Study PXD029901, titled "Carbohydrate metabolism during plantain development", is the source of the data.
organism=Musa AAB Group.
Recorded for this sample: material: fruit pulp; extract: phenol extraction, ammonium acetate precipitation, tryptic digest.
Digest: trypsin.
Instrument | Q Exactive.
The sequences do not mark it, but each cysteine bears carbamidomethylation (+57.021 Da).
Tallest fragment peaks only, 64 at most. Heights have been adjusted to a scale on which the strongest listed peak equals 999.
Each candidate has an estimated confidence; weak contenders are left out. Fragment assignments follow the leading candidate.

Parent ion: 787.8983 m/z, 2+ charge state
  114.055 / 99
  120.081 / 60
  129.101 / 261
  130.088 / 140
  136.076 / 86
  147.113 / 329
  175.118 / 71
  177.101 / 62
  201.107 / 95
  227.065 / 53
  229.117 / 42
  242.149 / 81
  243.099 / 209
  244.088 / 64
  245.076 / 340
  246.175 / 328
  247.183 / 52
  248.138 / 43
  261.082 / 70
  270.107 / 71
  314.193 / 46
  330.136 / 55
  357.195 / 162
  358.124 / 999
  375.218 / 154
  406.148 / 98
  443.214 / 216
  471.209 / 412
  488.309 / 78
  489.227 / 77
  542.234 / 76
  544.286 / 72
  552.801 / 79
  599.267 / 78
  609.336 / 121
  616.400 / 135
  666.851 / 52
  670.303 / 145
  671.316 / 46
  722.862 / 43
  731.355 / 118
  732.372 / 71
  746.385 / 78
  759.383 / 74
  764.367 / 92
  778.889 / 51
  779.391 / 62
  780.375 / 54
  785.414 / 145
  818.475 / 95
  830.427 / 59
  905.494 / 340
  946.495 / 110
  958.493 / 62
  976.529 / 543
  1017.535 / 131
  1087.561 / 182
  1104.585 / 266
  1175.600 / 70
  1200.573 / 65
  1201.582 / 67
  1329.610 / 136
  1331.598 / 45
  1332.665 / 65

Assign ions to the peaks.
  147.113 y1
  375.218 y3
  488.309 y4
  616.400 y5
  905.494 y8
  976.529 y9
  1104.585 y10
  552.801 y10(2+)
  609.336 y11(2+)
  666.851 y12(2+)
  114.055 b1
  243.099 b2
  358.124 b3
  471.209 b4
  599.267 b5
  670.303 b6
  1200.573 b11
  1329.610 b12
  129.101 y1-H2O
  130.088 y1-NH3
  1087.561 y10-NH3
  544.286 y10-NH3(2+)
  722.862 y13-NH3(2+)
  443.214 a4
  778.889 precursor-H2O(2+)
  779.391 precursor-NH3(2+)
  227.065 int. ED-H2O
  229.117 int. DL
  242.149 int. LQ
  245.076 int. ED
  1201.582 b11 iso1

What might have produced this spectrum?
{"[+42.0106]-AEDLQASSDKIEVK": 0.99}

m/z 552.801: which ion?
m/z 552.801 is labelled y10(2+), which refers to the last 10 residues (QASSDKIEVK), charge 2+.

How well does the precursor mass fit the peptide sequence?
The m/z calculates to 787.8990, so the error is -0.9 ppm.

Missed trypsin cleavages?
It contains 1, located after K10.

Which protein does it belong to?
(wild Malaysian banana) hypothetical protein (GSMUA_08160.1, A0A804L8P3, Musa acuminata), residues 2 to 15; it is shared, with other genes numbering 2.